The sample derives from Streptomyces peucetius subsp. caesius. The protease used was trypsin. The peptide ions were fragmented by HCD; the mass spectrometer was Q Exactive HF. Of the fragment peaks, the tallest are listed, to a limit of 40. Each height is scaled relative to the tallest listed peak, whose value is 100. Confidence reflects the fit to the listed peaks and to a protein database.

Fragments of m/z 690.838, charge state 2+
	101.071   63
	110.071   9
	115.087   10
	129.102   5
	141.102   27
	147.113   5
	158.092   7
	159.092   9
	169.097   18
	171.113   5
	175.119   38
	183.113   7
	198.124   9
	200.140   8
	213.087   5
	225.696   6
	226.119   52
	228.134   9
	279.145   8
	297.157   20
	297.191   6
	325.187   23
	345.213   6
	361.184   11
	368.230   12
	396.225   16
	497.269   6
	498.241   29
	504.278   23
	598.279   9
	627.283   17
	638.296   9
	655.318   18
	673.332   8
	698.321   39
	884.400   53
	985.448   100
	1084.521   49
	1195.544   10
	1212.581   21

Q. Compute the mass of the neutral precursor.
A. By the relation M = (m/z − 1.00728) × 2, M is 1379.661 Da.

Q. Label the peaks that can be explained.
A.
* 101.071 = Q immonium
* 110.071 = H immonium
* 141.102 = a2
* 158.092 = y1-17
* 159.092 = W immonium
* 169.097 = b2
* 175.119 = y1
* 198.124 = internal PQ-28
* 200.140 = internal QV-28
* 226.119 = internal PQ
* 228.134 = internal QV
* 279.145 = b3-18
* 297.157 = b3
* 325.187 = internal PQV
* 361.184 = y3
* 368.230 = a4
* 396.225 = b4
* 497.269 = b5
* 498.241 = y4
* 598.279 = y10-17^2+
* 627.283 = y5
* 655.318 = y11^2+
* 698.321 = y6
* 884.400 = y7
* 985.448 = y8
* 1084.521 = y9
* 1195.544 = y10-17
* 1212.581 = y10

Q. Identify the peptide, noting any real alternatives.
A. APQVTWAEHGER
Assignment confidence: almost certain

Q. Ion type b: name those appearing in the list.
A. b2, b3, b4 and b5.